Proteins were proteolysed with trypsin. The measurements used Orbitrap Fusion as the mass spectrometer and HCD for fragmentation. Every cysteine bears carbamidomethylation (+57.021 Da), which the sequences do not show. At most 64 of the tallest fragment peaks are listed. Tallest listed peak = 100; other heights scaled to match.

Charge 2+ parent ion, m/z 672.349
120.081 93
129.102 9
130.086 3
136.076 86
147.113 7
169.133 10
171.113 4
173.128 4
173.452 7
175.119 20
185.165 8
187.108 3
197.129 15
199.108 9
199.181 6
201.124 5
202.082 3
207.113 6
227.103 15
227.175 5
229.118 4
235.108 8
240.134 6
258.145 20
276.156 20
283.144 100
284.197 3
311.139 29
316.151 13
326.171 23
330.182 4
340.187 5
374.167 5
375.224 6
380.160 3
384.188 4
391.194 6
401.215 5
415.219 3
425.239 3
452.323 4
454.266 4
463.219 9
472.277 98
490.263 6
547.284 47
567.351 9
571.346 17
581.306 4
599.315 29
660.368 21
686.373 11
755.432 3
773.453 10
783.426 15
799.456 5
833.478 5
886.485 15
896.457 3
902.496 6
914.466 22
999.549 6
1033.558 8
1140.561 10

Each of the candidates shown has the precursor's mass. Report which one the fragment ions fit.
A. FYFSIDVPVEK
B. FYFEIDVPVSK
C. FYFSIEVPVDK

A
Counting the matched b and y ions gives 10 for A, 4 for B and 6 for C.

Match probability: 0.99
Fragment annotation: 147.113: y(1) | 276.156: y(2) | 375.224: y(3) | 472.277: y(4) | 571.346: y(5) | 686.373: y(6) | 799.456: y(7) | 886.485: y(8) | 1033.558: y(9) | 311.139: b(2) | 129.102: y(1)-H2O | 130.086: y(1)-NH3 | 258.145: y(2)-H2O | 454.266: y(4)-H2O | 283.144: a(2) | 169.133: int(VP-CO) | 173.128: int(SI-CO) | 197.129: int(VP) | 201.124: int(SI) | 207.113: int(FS-CO) | 229.118: int(ID) | 235.108: int(FS) | 316.151: int(SID) | 326.171: int(PVE) | 415.219: int(SIDV) | 425.239: int(IDVP) | 463.219: int(FSID) | 120.081: Imm-F | 136.076: Imm-Y